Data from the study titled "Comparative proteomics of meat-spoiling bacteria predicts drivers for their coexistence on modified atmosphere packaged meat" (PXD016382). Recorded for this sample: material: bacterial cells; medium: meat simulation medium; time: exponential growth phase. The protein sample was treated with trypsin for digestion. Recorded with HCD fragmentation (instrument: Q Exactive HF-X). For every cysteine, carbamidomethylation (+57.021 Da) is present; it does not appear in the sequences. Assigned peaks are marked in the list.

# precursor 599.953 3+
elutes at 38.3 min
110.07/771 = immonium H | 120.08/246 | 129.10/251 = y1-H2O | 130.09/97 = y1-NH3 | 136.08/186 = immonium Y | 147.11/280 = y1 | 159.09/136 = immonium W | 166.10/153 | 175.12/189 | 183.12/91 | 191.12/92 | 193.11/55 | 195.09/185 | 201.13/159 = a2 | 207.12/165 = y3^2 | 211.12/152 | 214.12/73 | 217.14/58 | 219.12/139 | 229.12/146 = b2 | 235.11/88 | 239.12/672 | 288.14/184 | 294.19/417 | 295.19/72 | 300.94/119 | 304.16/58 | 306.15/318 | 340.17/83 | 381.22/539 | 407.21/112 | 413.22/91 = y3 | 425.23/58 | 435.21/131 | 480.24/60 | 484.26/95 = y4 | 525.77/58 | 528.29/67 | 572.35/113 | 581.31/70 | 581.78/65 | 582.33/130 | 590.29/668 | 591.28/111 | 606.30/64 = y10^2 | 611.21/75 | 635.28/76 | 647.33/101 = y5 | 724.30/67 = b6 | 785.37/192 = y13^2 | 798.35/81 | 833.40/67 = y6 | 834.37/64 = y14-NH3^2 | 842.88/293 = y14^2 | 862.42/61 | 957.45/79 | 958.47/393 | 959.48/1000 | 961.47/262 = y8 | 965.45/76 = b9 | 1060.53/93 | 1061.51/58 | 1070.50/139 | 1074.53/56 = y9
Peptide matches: {"LDNEDHIGAWYAHEK": "99%"}
Mods: none
Calculated mass: 1796.8118 Da
Matched intensity: 32%
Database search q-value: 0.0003
Measured neutral mass: 1796.837 Da